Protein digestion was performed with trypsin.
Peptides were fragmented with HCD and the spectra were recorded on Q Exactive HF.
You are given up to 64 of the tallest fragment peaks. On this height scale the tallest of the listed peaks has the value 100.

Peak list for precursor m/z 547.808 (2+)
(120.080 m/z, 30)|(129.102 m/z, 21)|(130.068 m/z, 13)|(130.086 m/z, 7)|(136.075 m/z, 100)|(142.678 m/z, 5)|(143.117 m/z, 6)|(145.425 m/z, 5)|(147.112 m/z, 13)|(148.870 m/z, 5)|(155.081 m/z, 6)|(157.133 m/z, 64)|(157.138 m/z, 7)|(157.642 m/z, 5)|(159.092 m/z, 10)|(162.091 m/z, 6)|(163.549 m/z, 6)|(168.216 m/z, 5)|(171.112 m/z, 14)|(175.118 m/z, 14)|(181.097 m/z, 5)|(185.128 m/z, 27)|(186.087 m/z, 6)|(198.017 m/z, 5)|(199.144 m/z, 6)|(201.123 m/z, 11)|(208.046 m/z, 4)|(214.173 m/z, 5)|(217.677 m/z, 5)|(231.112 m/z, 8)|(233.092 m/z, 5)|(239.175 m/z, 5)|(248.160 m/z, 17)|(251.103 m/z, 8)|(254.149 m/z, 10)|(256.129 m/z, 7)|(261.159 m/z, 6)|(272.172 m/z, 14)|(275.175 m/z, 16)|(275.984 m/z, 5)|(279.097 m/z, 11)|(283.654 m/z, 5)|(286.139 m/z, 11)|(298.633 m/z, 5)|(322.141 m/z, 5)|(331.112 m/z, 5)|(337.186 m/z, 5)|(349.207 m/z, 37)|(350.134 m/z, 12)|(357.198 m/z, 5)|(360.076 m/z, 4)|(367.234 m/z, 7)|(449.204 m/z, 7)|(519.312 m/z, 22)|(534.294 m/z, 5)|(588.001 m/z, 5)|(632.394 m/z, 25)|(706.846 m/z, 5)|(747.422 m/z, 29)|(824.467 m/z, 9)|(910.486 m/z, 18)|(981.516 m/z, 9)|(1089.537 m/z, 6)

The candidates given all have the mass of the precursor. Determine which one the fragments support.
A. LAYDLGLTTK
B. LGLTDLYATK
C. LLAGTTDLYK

The answer is A. The number of matched b and y ions is 9 for A, 4 for B and 2 for C.

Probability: 99%
Peak annotations: 147.112 y1 +K, 248.160 y2 +T, 349.207 y3 +T, 519.312 y5 +GL, 632.394 y6 +L, 747.422 y7 +D, 910.486 y8 +Y, 981.516 y9 +A, 185.128 b2 +LA, 129.102 y1-H2O, 130.086 y1-NH3, 157.133 a2, 143.117 int(LG-CO), 171.112 int(LG), 251.103 int(YD-CO), 279.097 int(YD), 286.139 int(DLG), 350.134 int(AYD), 449.204 int(YDLG), 136.075 imm Y